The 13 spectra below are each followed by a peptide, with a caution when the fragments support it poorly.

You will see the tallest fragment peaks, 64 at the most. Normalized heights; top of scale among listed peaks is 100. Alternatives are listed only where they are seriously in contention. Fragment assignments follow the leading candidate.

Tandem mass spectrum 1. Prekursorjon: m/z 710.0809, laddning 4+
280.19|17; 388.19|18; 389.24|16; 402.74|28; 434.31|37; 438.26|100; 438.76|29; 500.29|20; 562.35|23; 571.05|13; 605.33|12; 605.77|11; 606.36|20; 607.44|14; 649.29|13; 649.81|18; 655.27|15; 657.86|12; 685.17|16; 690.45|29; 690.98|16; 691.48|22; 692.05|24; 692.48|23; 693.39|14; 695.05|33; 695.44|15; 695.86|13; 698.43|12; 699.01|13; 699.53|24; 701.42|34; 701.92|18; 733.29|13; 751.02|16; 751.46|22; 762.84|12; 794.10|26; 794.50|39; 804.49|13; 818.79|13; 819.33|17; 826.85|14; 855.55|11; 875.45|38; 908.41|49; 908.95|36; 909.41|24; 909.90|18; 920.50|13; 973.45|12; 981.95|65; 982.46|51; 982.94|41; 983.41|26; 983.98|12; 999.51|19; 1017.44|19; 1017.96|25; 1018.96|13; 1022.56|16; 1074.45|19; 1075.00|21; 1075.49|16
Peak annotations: no assignments
Call: not identified
Measured neutral mass: 2836.294 Da

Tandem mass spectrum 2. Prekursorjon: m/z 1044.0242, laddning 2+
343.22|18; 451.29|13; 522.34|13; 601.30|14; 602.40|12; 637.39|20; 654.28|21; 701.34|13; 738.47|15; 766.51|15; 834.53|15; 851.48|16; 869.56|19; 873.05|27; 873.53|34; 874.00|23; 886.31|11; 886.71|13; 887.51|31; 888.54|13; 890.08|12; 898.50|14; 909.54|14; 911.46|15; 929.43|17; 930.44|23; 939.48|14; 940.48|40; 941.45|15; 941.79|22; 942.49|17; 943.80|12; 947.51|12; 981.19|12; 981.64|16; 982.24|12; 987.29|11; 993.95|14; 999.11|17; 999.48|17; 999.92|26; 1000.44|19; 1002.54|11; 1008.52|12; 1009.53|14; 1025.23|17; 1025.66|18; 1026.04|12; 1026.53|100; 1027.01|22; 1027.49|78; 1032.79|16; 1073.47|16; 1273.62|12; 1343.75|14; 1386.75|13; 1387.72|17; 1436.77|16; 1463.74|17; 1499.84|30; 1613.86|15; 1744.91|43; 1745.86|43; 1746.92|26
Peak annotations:
343.22 → y3
701.34 → y6
834.53 → b5
981.64 → b6
1273.62 → b8
1386.75 → b9
1499.84 → b10
1613.86 → b11
1744.91 → b12
1745.86 → b12 isotope
Call: (itraq8)-DQQSAFYEILNMPNL
Probability correct: 90%
Competing matches: none
Formula: C86[13C]7H143N22[15N]O29S
Calculated mass: 2086.0348 Da
Precursor mass error: -0.5 ppm
Share of listed intensity explained: 17%
From protein: Immunoglobulin G-binding protein A (spa, P38507)
Protein's organism: Staphylococcus aureus
Measured neutral mass: 2086.034 Da
Specificity: one end was not made by the enzyme

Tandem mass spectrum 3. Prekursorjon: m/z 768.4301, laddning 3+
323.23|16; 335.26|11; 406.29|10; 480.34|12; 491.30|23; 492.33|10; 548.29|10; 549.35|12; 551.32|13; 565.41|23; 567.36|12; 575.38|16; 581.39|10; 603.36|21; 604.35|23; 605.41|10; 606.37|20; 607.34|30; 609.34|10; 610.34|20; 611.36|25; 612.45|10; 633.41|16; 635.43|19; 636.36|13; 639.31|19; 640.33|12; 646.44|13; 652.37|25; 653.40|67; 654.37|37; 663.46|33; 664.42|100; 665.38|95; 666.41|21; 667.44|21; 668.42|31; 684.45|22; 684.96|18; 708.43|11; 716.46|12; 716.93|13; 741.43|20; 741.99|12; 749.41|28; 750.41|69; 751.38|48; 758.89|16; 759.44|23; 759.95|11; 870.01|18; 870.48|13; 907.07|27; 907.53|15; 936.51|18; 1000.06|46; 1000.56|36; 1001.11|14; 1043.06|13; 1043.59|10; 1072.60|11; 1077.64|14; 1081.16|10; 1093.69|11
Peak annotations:
565.41 → y2
684.45 → y7 2+
907.07 → y12 2+
491.30 → b2
548.29 → b3
750.41 → b5
936.51 → b7
741.43 → b9 2+
492.33 → b2 isotope
Call: (itraq8)-AN(deam)GTTADK(itraq8)IAADNK(itraq8)
Probability correct: 95%
Competing matches: none
Formula: C77[13C]21H167N26[15N]3O33
Calculated mass: 2302.2897 Da
Precursor mass error: -9.2 ppm
Share of listed intensity explained: 16%
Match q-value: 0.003
From protein: Immunoglobulin G-binding protein A (spa, P38507)
Protein's organism: Staphylococcus aureus
Measured neutral mass: 2302.268 Da

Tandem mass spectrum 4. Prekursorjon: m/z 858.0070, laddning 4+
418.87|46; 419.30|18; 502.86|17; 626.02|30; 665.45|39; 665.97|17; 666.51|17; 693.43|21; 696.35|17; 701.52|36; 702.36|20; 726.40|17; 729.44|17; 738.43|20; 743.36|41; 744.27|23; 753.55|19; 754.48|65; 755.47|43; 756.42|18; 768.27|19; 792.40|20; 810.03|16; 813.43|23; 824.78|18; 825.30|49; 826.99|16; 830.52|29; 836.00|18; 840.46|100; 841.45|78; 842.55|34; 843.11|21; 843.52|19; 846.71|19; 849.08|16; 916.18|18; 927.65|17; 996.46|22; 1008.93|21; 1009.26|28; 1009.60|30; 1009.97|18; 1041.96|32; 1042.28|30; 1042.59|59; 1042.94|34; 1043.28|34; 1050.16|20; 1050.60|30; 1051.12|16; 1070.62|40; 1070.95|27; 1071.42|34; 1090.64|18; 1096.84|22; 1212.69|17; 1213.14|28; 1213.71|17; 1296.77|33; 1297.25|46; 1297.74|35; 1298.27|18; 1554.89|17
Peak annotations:
813.43 → y7
729.44 → y12 2+
1554.89 → y13
1050.60 → y15 2+
1213.14 → y18 2+
1297.25 → y20 2+
1009.60 → y21 3+
418.87 → b2 2+
502.86 → b4 2+
665.45 → b7 2+
1043.28 → b11 2+
916.18 → b16 3+
Call: (itraq8)-VK(itraq8)PAPLDIK(itraq8)PLSEWEELQ(deam)APVR
Probability correct: 80%
Competing matches: (itraq8)-VK(itraq8)PAPLDIK(itraq8)PLSEWEELQAPVR via the M+1 peak (10%)
From protein: GRB2-associated-binding protein 1 (Gab1, Q9QYY0)
Protein's organism: Mus musculus
Measured neutral mass: 3427.999 Da

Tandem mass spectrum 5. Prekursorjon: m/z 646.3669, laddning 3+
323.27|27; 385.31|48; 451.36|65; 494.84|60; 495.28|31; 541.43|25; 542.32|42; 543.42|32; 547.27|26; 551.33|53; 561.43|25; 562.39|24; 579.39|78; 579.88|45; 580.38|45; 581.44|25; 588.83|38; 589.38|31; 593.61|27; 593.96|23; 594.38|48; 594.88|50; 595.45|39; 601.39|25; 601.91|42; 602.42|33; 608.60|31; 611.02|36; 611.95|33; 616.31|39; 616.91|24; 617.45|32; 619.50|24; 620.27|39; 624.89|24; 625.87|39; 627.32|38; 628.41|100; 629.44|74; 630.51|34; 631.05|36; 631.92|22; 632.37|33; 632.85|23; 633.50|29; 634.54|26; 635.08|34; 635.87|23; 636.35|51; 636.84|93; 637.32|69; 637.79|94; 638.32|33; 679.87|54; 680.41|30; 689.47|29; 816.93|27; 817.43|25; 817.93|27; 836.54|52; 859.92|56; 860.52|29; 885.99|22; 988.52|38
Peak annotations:
451.36 → y1
579.39 → y2
836.54 → y5
988.52 → b7
494.84 → b7 2+
551.33 → b8 2+
579.88 → b9 2+
679.87 → b11 2+
561.43 → y2-H2O
589.38 → a3
Call: (itraq8)-PSQSANVLGEAQK(itraq8)
Probability correct: 90%
Competing matches: none
Formula: C69[13C]14H141N23[15N]2O27
Calculated mass: 1936.0839 Da
Precursor mass error: -2.6 ppm
Share of listed intensity explained: 20%
From protein: Immunoglobulin G-binding protein A (spa, P38507)
Protein's organism: Staphylococcus aureus
Measured neutral mass: 1936.079 Da
Specificity: one end was not made by the enzyme

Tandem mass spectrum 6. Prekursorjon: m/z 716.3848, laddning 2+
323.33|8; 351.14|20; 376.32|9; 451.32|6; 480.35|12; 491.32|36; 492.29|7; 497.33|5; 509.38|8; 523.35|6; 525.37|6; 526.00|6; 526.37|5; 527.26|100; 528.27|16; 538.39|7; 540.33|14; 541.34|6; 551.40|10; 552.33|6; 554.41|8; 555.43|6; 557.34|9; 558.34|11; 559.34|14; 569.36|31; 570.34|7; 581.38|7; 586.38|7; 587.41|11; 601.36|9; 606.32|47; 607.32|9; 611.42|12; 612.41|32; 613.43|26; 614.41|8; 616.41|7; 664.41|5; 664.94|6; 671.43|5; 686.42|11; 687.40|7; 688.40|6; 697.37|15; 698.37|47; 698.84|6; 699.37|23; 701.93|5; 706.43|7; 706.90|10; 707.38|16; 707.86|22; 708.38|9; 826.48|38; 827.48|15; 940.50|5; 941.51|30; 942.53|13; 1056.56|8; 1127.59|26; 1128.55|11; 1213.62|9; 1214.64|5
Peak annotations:
451.32 → y1
826.48 → y4
941.51 → y5
1056.56 → y6
376.32 → b1
491.32 → b2
606.32 → b3
707.38 → prec-H2O 2+
492.29 → b2 isotope
607.32 → b3 isotope
827.48 → y4 isotope
942.53 → y5 isotope
Call: (itraq8)-ADN(deam)NFNK(itraq8)
Probability correct: 90%
Competing matches: none
Formula: C48[13C]14H98N16[15N]2O20
Calculated mass: 1430.7615 Da
Precursor mass error: -4.5 ppm
Share of listed intensity explained: 26%
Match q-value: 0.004
From protein: Immunoglobulin G-binding protein A (spa, P38507)
Protein's organism: Staphylococcus aureus
Measured neutral mass: 1430.755 Da

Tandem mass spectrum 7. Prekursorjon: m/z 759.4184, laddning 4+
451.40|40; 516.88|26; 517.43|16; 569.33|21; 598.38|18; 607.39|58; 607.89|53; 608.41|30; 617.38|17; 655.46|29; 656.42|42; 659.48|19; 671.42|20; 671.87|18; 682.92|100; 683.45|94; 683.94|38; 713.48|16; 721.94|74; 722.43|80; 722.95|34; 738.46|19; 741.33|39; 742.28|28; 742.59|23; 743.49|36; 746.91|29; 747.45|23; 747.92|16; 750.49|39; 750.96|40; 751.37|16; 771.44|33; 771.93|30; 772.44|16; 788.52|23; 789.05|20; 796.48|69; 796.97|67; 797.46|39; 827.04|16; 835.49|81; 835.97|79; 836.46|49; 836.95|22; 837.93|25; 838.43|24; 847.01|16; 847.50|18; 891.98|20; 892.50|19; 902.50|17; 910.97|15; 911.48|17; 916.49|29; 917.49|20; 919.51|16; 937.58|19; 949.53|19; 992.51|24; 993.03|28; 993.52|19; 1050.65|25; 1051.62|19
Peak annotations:
451.40 → y1
598.38 → y2
713.48 → y3
771.93 → y11 2+
835.97 → y12 2+
892.50 → y13 2+
949.53 → y14 2+
993.03 → y15 2+
937.58 → b6
1050.65 → b7
746.91 → b11 2+
796.48 → b12 2+
847.01 → b13 2+
910.97 → b14 2+
919.51 → b6-H2O
1051.62 → b7 isotope
Call: (itraq8)-LLDFGSLSNLQVTQPTVGM(ox)N(deam)FK(itraq8)
Probability correct: 40%
Competing matches: (itraq8)-LLDFGSLSNLQVTQPTVGM(ox)NFK(itraq8) via the M+1 peak (40%); (itraq8)-LLDFGSLSNLQVTQ(deam)PTVGM(ox)NFK(itraq8) (5%); (itraq8)-LLDFGSLSN(deam)LQVTQPTVGM(ox)NFK(itraq8) (5%)
From protein: Small ribosomal subunit protein eS17 (Rps17, P63276)
Protein's organism: Mus musculus
Measured neutral mass: 3033.644 Da

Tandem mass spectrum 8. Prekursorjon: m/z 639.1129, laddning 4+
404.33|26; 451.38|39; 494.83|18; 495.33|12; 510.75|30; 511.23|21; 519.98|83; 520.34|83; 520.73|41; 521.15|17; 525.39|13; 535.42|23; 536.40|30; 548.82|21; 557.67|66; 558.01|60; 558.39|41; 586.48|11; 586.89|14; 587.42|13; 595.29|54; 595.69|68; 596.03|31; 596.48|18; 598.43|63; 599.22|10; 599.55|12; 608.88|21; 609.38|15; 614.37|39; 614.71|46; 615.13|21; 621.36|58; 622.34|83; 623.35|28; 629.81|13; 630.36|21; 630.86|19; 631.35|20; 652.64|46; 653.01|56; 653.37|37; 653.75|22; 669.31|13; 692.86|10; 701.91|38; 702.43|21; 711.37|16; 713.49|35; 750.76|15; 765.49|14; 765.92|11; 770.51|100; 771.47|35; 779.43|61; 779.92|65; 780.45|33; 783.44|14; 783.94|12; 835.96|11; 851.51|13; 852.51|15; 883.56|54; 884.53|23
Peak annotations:
451.38 → y1
598.43 → y2
713.49 → y3
770.51 → y4
883.56 → y5
596.03 → y8 2+
783.44 → y11 2+
851.51 → b5
494.83 → b6 2+
608.88 → b8 2+
779.43 → b11 2+
835.96 → b12 2+
771.47 → y4 isotope
884.53 → y5 isotope
Call: (itraq8)-TGQLFHIDFGHILGN(deam)FK(itraq8)
Probability correct: 98%
Competing matches: none
Formula: C106[13C]14H181N29[15N]2O30
Calculated mass: 2552.4001 Da
Precursor mass error: +8.8 ppm
Share of listed intensity explained: 25%
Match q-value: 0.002
From protein: Phosphatidylinositol 4,5-bisphosphate 3-kinase catalytic subunit beta isoform (Pik3cb, Q8BTI9)
Protein's organism: Mus musculus
Measured neutral mass: 2552.422 Da

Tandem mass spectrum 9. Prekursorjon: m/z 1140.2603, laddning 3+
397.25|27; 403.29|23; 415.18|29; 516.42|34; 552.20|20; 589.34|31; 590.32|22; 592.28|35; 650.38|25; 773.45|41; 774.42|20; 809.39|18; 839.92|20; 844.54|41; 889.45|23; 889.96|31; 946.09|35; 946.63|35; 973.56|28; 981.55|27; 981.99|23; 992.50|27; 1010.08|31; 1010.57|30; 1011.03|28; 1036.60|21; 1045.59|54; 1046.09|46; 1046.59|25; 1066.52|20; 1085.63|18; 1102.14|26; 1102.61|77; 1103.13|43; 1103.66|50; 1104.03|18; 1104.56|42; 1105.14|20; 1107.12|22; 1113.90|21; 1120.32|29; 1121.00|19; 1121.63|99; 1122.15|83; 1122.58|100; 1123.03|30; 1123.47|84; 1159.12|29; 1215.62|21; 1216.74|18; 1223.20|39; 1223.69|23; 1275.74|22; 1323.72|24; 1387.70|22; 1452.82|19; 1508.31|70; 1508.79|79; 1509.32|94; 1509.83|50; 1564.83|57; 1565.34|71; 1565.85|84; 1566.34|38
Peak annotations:
403.29 → y3
516.42 → y4
773.45 → y6
844.54 → y7
973.56 → y8
1102.61 → y9
1215.62 → y10
992.50 → b6
889.45 → b15 2+
946.09 → b16 2+
981.55 → b17 2+
1010.08 → b18 2+
1045.59 → b19 2+
1102.14 → b20 2+
1223.20 → b22 2+
1387.70 → b25 2+
1508.31 → b27 2+
1564.83 → b28 2+
1085.63 → y9-NH3
1036.60 → b19-H2O 2+
1452.82 → a12
774.42 → y6 isotope
1216.74 → y10 isotope
Call: (itraq8)-SQDDEIGDGTTGVVVLAGALLEEAEQLLDR via the M+1 peak
Probability correct: 90%
Competing matches: none
Formula: C138[13C]7H241N38[15N]O55
Calculated mass: 3416.7465 Da
Share of listed intensity explained: 32%
From protein: T-complex protein 1 subunit epsilon (Cct5, P80316)
Protein's organism: Mus musculus
Measured neutral mass: 3417.759 Da (M+1 peak)

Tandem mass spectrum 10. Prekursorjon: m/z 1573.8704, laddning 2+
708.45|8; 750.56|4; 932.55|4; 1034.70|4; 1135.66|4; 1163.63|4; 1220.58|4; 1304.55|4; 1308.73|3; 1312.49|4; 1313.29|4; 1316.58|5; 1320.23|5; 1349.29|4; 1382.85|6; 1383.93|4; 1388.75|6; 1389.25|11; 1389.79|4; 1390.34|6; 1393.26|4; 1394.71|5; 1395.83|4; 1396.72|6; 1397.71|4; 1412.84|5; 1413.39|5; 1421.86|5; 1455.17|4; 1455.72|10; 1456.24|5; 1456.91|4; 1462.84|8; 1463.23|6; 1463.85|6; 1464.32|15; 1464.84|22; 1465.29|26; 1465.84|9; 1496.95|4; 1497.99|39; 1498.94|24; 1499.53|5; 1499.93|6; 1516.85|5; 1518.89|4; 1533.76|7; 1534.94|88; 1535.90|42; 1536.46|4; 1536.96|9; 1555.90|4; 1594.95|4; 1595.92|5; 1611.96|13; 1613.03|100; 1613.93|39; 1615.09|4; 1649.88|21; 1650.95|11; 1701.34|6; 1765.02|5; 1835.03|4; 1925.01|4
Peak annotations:
708.45 → y4
1034.70 → y7
1135.66 → y8
1534.94 → y12
1649.88 → y13
1765.02 → y14
750.56 → b4
1382.85 → b7
1497.99 → b8
1613.03 → b9
1925.01 → b12
1516.85 → y12-H2O
932.55 → b6-H2O
1594.95 → b9-H2O
1595.92 → b9-NH3
1383.93 → b7 isotope
1498.94 → b8 isotope
1535.90 → y12 isotope
1613.93 → b9 isotope
1650.95 → y13 isotope
Call: (itraq8)-GFIQSLK(itraq8)DDPSQSTNVLGEAK(itraq8)
Probability correct: 99%
Competing matches: none
Formula: C117[13C]21H228N35[15N]3O44
Calculated mass: 3145.7387 Da
Precursor mass error: -4.0 ppm
Share of listed intensity explained: 59%
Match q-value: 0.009
From protein: Immunoglobulin G-binding protein A (spa, P38507)
Protein's organism: Staphylococcus aureus
Measured neutral mass: 3145.726 Da
Specificity: one end was not made by the enzyme

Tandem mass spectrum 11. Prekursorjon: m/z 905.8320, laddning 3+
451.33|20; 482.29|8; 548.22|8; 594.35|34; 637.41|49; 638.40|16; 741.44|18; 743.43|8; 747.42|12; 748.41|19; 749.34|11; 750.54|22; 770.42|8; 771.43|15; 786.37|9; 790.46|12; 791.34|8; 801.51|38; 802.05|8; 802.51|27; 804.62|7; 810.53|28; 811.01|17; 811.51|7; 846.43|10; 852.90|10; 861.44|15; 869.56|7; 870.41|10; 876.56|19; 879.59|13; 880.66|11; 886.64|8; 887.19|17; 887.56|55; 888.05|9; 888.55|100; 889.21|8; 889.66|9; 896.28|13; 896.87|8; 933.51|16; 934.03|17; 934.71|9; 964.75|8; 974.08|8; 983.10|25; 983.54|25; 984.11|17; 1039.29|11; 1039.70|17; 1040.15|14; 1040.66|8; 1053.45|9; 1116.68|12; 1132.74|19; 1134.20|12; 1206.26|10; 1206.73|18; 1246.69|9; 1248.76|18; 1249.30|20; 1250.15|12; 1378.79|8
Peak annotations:
451.33 → y1
637.41 → y2
750.54 → y3
964.75 → y5
548.22 → b2
1378.79 → b9
810.53 → b11 2+
933.51 → b13 2+
983.10 → b14 2+
1039.70 → b15 2+
1116.68 → b7-H2O
801.51 → b11-H2O 2+
974.08 → b14-H2O 2+
1132.74 → b16 2+ or y16-H2O 2+
638.40 → y2 isotope
Call: (itraq8)-QDMLTLQMIQLMDVLWK(itraq8) via the M+1 peak
Probability correct: 75%
Competing matches: (itraq8)-QDMLTLQMIQ(deam)LMDVLWK(itraq8) (10%)
Measured neutral mass: 2714.474 Da (M+1 peak)

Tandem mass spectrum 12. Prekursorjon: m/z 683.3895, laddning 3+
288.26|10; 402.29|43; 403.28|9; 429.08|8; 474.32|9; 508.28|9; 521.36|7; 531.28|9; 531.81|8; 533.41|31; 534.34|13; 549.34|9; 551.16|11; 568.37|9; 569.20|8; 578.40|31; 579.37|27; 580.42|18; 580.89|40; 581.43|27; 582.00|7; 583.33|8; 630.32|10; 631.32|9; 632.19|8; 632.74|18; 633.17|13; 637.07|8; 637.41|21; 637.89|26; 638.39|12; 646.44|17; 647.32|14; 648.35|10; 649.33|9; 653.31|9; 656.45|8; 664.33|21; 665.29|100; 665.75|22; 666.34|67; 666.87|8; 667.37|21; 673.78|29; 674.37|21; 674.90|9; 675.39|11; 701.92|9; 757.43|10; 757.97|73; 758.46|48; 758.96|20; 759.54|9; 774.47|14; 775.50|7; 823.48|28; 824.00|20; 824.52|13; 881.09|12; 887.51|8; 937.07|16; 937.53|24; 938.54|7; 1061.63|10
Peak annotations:
288.26 → y2
402.29 → y3
646.44 → y5
774.47 → y6
887.51 → y7
1061.63 → b8
531.28 → b8 2+
580.89 → b9 2+
637.41 → b10 2+
823.48 → b13 2+
937.07 → b15 2+
533.41 → y4 or b2
757.97 → y14 2+ or b12 2+
403.28 → y3 isotope
775.50 → y6 isotope
Call: (itraq8)-LN(deam)SEAAAVVLQLMNIR via the M+1 peak
Probability correct: 35%
Competing matches: (itraq8)-LN(deam)SEAAAVVLQLMN(deam)IR (30%)
Measured neutral mass: 2047.147 Da (M+1 peak)

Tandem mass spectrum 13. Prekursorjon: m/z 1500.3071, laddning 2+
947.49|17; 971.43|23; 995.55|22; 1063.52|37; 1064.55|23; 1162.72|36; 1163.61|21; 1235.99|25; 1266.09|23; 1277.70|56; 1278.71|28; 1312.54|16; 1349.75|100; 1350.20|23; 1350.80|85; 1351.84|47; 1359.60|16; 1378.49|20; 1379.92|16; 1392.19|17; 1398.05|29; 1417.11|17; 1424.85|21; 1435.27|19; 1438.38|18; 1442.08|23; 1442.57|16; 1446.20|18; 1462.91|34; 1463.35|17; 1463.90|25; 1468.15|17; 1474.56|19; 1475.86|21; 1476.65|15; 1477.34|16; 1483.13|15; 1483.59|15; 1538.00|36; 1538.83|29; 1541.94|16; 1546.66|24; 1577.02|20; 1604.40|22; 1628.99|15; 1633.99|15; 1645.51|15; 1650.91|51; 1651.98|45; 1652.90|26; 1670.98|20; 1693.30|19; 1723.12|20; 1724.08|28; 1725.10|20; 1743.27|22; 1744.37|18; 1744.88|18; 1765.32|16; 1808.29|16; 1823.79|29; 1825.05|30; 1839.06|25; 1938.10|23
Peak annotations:
995.55 → y8
1349.75 → y12
1462.91 → y13
1723.12 → y15
1063.52 → b7
1162.72 → b8
1277.70 → b9
1424.85 → b10
1538.00 → b11
1650.91 → b12
947.49 → b6-NH3
1633.99 → b12-NH3
1064.55 → b7 isotope
1163.61 → b8 isotope
1278.71 → b9 isotope
1538.83 → b11 isotope
1651.98 → b12 isotope
Call: (itraq8)-EESQSVVVDFLLPTGVYLNFPVSR
Probability correct: 90%
Competing matches: none
Formula: C131[13C]7H215N32[15N]O41
Calculated mass: 2998.5958 Da
Precursor mass error: +1.3 ppm
Share of listed intensity explained: 36%
Measured neutral mass: 2998.600 Da

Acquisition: Taxon: Mus musculus. The sample: strain: Ht22; material: cells; extract: PI3K p85 immunoprecipitate; mixed channels: astrocyte conditioned media x3, cell-free media x3, blocking-peptide negative control. The digest was prepared with trypsin. Instrument: Orbitrap Fusion; fragmentation: CID. Expect fragment mass errors of up to 0.5 m/z.